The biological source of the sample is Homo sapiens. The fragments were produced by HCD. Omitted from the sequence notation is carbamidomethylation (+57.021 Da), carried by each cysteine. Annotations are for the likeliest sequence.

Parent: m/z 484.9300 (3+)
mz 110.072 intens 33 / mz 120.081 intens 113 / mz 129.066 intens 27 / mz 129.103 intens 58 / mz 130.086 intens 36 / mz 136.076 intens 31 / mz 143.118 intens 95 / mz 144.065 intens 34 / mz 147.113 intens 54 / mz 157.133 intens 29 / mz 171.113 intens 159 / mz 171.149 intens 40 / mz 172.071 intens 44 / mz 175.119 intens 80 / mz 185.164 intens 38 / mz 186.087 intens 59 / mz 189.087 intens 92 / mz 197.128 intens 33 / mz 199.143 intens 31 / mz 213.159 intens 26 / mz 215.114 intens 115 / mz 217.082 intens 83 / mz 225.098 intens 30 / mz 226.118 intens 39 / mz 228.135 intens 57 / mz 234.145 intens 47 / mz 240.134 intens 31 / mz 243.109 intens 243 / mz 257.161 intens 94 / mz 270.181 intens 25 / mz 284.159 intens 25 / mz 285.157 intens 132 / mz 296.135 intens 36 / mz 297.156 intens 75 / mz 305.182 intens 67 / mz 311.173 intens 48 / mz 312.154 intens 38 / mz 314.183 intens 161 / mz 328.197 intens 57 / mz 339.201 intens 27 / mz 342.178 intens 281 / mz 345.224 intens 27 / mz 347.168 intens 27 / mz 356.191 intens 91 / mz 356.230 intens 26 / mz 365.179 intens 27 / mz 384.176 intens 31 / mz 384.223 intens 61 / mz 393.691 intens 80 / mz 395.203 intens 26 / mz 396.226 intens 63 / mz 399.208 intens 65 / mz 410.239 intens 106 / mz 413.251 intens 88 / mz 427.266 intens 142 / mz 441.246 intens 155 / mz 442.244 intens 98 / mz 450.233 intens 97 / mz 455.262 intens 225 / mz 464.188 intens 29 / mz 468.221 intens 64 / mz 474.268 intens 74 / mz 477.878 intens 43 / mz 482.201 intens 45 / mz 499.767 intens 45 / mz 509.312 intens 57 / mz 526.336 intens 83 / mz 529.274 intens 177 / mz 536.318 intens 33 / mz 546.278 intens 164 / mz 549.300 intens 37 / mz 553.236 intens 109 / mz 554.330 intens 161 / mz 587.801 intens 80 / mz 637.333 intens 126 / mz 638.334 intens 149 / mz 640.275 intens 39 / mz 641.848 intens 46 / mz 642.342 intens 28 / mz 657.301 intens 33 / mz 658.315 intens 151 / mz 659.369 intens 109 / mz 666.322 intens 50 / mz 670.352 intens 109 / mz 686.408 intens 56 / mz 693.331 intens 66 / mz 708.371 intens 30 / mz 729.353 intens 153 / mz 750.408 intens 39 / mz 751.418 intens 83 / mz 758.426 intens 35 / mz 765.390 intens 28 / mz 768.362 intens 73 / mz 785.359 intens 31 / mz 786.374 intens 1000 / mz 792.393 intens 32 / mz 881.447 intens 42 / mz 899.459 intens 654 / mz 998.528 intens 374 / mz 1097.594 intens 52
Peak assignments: y1 +K 147.113, y2 +S 234.145, y3 +A 305.182, y4 +H 442.244, y5 +S 529.274, y6 +E 658.315, y7 +A 729.353, y7++ 365.179, y8 +G 786.374, y8++ 393.691, y9 +L 899.459, y9++ 450.233, y10 +V 998.528, y10++ 499.767, y11 +V 1097.594, y11++ 549.300, y14++ +GGA 641.848, y15++ +G 670.352, b2 +LG 171.113, b3 +G 228.135, b4 +G 285.157, b5 +A 356.191, b6 +V 455.262, b7 +V 554.330, y1-H2O 129.103, y1-NH3 130.086, y8-H2O 768.362, y9-H2O 881.447, b7-H2O 536.318, a2 143.118, a4 257.161, a5 328.197, a6 427.266, a7 526.336, int. GA 129.066, int. VV-CO 171.149, int. GGG 172.071, int. VL-CO 185.164, int. GGA 186.087, int. ES-CO 189.087, int. VV 199.143, int. VL 213.159, int. ES 217.082, int. SH 225.098, int. GGGA 243.109, int. AVV 270.181, int. SHA 296.135, Imm-H 110.072
Assignment: LGGGAVVLGAESHASK
Conf.: 0.90
Mods: none
Elemental formula: C62H105N19O21
Precursor error: -3.5 ppm
Intensity explained: 62%
Bonds covered: 15 of 15
Order not fixed by the main ion series: none